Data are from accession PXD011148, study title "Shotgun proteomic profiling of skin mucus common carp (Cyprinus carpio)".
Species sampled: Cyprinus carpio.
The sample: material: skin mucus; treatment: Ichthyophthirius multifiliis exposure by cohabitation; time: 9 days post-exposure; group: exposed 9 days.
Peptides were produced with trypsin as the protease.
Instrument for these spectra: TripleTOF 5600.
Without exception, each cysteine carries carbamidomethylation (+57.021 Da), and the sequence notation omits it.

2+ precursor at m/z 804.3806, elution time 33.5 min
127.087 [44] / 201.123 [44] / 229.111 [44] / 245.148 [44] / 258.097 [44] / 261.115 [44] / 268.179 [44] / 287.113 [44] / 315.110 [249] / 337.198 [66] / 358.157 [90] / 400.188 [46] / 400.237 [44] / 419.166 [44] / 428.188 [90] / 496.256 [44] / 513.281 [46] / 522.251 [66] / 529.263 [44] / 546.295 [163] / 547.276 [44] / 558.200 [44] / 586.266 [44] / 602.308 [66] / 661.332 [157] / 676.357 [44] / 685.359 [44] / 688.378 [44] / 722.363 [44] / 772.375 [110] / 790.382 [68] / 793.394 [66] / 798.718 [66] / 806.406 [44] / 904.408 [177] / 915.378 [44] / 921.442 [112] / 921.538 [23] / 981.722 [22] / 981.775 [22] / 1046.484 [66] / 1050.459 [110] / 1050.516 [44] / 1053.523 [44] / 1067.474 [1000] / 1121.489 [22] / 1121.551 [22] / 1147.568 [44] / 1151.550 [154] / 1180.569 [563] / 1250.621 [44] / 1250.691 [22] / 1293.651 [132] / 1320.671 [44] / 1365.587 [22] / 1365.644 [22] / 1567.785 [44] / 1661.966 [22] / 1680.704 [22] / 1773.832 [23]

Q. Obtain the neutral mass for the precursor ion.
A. Evaluating 2 × (m/z − 1.00728) gives 1606.747 Da.

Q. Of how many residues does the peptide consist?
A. The peptide is 14 residues long.

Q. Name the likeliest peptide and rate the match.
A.
- GPCIIYNEDNGVTR (secure)

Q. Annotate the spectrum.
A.
- y5, 546.295
- y6, 661.332
- y7, 790.382
- y8, 904.408
- y9, 1067.474
- y10, 1180.569
- y11, 1293.651
- b3, 315.110
- b4, 428.188
- y5-NH3, 529.263
- y9-NH3, 1050.459
- a2, 127.087
- a3, 287.113
- internal-VT, 201.123

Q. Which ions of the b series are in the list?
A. b3 and b4.

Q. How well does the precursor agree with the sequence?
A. +3.5 ppm, based on a calculated m/z of 804.3778.

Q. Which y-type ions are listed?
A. y5, y6, y7, y8, y9, y10 and y11.

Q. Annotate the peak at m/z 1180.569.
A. The peak at m/z 1180.569 is assigned to y10, which represents the last 10 residues (IYNEDNGVTR), charge 1+.